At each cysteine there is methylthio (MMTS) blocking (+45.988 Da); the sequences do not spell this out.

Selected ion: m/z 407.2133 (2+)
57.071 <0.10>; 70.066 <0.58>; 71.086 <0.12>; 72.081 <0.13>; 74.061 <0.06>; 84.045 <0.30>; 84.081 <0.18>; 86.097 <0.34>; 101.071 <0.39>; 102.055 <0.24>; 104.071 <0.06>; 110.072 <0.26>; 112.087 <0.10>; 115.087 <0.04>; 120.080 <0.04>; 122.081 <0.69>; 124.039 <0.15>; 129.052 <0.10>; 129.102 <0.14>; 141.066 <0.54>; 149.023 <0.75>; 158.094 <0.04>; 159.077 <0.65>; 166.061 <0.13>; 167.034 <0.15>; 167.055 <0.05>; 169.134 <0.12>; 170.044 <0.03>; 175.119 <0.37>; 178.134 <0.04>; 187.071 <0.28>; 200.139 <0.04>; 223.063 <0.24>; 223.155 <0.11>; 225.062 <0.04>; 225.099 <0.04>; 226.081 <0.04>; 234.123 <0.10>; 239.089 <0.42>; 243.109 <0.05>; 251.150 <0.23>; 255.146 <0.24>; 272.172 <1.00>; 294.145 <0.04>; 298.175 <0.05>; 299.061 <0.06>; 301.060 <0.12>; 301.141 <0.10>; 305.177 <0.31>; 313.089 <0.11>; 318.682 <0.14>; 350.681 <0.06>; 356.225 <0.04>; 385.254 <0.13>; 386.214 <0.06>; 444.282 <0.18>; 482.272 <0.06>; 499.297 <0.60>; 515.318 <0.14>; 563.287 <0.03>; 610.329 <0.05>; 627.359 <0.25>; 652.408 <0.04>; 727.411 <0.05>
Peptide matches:
1) GEQNIPR (0.99)
Molecular formula: C33H56N12O12 | Matched intensity: 46% | Cleavages seen: 5 of 6 | Protein's organism: Homo sapiens | Residues the ladder does not order: G1-E2
Peak annotations: 175.119: y(1), 272.172: y(2), 385.254: y(3), 499.297: y(4), 627.359: y(5), 187.071: b(2), 158.094: y(1)-NH3, 255.146: y(2)-NH3, 482.272: y(4)-NH3, 610.329: y(5)-NH3, 159.077: a(2), 70.066: imm. P, 84.045: imm. E-H2O, 86.097: imm. L/I, 101.071: imm. Q, 102.055: imm. E, 112.087: imm. R-NH3

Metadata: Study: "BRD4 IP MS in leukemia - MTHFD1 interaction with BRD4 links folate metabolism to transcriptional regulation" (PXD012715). Sampled organism(s): Homo sapiens. Sample details: material: nuclear extract of leukemia cells; treatment: anti-BRD4 pull-down; extract: BRD4 immunopurification, on-bead digest. The proteins were cleaved with trypsin. Fragmentation: HCD; instrument: Q Exactive.